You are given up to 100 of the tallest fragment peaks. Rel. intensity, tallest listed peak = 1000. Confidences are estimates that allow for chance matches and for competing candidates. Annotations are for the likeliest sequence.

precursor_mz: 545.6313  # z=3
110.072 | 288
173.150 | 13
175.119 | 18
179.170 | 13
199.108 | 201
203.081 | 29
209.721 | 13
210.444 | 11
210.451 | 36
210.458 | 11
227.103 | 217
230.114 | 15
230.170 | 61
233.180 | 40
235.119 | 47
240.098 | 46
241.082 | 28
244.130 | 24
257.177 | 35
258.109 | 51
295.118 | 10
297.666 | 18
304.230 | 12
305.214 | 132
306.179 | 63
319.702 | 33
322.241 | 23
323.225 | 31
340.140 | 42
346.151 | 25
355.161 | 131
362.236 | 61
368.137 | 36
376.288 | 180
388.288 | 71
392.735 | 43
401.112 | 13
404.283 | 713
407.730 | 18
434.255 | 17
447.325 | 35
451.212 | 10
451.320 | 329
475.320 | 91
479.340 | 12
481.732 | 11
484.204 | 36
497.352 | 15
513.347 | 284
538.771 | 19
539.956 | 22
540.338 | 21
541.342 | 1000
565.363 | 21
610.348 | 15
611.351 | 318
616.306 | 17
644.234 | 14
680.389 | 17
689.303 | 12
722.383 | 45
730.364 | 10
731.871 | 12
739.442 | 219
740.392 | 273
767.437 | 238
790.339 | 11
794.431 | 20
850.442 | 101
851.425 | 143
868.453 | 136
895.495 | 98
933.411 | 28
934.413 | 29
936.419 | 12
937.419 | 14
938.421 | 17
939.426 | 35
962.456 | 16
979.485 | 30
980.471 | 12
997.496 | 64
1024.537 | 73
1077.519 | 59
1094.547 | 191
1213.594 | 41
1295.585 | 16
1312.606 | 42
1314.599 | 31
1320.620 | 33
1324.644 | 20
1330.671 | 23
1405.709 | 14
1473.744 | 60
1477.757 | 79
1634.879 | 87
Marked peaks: 451.320 [y1]; 611.351 [y2]; 306.179 [y2^2]; 740.392 [y3]; 868.453 [y4]; 997.496 [y5]; 1094.547 [y6]; 616.306 [y7^2]; 404.283 [b1]; 541.342 [b2]; 319.702 [b3^2]; 767.437 [b4]; 895.495 [b5]; 1024.537 [b6]; 297.666 [y2-17^2]; 722.383 [y3-18]; 850.442 [y4-18]; 851.425 [y4-17]; 979.485 [y5-18]; 980.471 [y5-17]; 1077.519 [y6-17]; 538.771 [y6-18^2]; 1213.594 [y7-18]; 376.288 [a1]; 513.347 [a2]; 739.442 [a4]; 539.956 [precursor-17^3]; 1634.879 [precursor]; 199.108 [int(PE-28)]; 227.103 [int(PE)]; 230.114 [int(EQ-28)]; 235.119 [int(HP)]; 240.098 [int(EQ-18)]; 258.109 [int(EQ)]; 355.161 [int(PEQ)]; 484.204 [int(PEQE)]; 644.234 [int(PEQEC[+57.0215])]; 110.072 [immonium H]; 305.214 [cleaved tag]
Best candidate: [+304.2071]-VHPEQEC[+57.0215]K[+304.2071], 99%
Theoretical neutral mass: 1633.8743 Da; Error: -1.4 ppm; Matched intensity: 80%; Source protein: Kininogen-1-like (LOC112542793, A0A9F5JC41); Neutral mass: 1633.872 Da; Order not fixed by the main ion series: none

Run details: Species sampled: Python bivittatus. Sample details: material: heart ventricle tissue; mixed: pooled feeding timepoints (TMT multiplex). The protein sample was treated with trypsin for digestion. The mass spectrometer was Q Exactive HF-X. Peaks come from MaxQuant's processed lists, in which most multiply charged fragments are given as 1+.